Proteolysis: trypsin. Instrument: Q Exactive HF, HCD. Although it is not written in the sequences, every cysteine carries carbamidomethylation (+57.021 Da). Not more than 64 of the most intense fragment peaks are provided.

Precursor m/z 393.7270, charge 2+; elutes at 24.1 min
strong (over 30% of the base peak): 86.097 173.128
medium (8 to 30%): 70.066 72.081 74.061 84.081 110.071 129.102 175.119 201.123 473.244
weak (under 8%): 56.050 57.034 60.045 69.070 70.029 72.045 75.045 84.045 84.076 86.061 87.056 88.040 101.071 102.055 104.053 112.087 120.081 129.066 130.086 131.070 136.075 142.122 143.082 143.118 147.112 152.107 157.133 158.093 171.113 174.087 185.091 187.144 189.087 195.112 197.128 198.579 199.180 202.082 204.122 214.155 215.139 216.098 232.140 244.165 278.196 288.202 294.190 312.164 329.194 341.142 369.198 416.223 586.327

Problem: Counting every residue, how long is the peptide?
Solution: 8 amino acid residues.

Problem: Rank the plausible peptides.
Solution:
#1 SLIGSPGR 0.99

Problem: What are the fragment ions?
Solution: a1 at 60.045, imm(P) at 70.066, imm(L/I) at 86.097, imm(R-NH3) at 112.087, int IG-CO at 143.118, y1-NH3 at 158.093, int IG at 171.113, a2 at 173.128, y1 at 175.119, int SP at 185.091, b2 at 201.123, y2 at 232.140, y3-NH3 at 312.164, y3 at 329.194, y4 at 416.223, y5 at 473.244, y6 at 586.327

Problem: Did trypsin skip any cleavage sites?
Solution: None.

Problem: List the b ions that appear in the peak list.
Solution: b2.